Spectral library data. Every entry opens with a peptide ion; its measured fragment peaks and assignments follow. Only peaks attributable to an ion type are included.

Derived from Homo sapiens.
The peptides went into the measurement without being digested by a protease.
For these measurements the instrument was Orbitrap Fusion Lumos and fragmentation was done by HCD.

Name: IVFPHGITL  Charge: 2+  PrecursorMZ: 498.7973
(110.0712;6) immonium H
(114.0914;4) y1-H2O
(120.0808;14) immonium F
(132.1019;17) y1
(185.1647;100) a2
(195.0879;7) internal-HG
(213.1596;36) b2
(215.1387;4) y2-H2O
(233.1497;14) y2
(235.1188;8) internal-PH
(292.1402;5) internal-PHG
(308.1723;15) internal-HGI
(382.1866;10) internal-FPH
(405.2238;14) internal-PHGI
(409.2188;4) internal-HGIT
(439.2080;7) internal-FPHG
(506.2727;5) internal-PHGIT
(522.3043;6) y5-H2O
(540.3137;57) y5
(619.3553;6) y6-H2O
(637.3668;39) y6
(651.3614;12) b6
(764.4450;7) b7
(766.4230;9) y7-H2O
(784.4355;79) y7
(865.4909;6) b8
(883.5036;21) y8
Match probability: 99%

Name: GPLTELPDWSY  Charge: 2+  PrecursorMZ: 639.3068
(127.0869;15) a2
(136.0755;56) immonium Y
(155.0814;16) b2
(159.0915;25) immonium W
(182.0808;100) y1
(269.1133;58) y2
(351.2024;24) b4-H2O
(399.1654;19) internal-PDW
(593.3306;21) b6-H2O
(611.3416;23) b6
(667.2722;64) y5
(823.4283;23) b8
Match probability: 99%

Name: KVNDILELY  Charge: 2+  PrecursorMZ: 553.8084
(136.0757;38) immonium Y
(182.0811;79) y1
(215.1390;6) internal-LE-CO
(243.1337;10) internal-LE
(295.1649;30) y2
(343.1609;6) internal-NDI
(356.2177;4) internal-ILE
(439.2316;5) b4-H2O
(456.2452;6) internal-NDIL
(457.2406;10) b4
(542.3287;4) a5
(570.3241;29) b5
(655.4126;7) a6
(683.4088;29) b6
(784.4562;13) a7
(794.4406;10) b7-H2O
(812.4510;100) b7
(897.5395;10) a8
(907.5217;3) b8-H2O
(908.5165;5) b8-NH3
(925.5352;38) b8
Match probability: 98%

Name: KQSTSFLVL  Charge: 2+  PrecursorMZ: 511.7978
(120.0809;11) immonium F
(132.1019;30) y1
(213.1597;3) y2-H2O
(231.1703;19) y2
(396.7162;2) b7++
(514.2623;3) b5-H2O
(532.2725;6) b5
(661.3318;6) b6-H2O
(662.3184;3) b6-NH3
(679.3409;59) b6
(764.4302;7) a7
(774.4141;11) b7-H2O
(792.4252;100) b7
(863.4981;3) a8
(873.4831;3) b8-H2O
(891.4942;21) b8
Match probability: 99%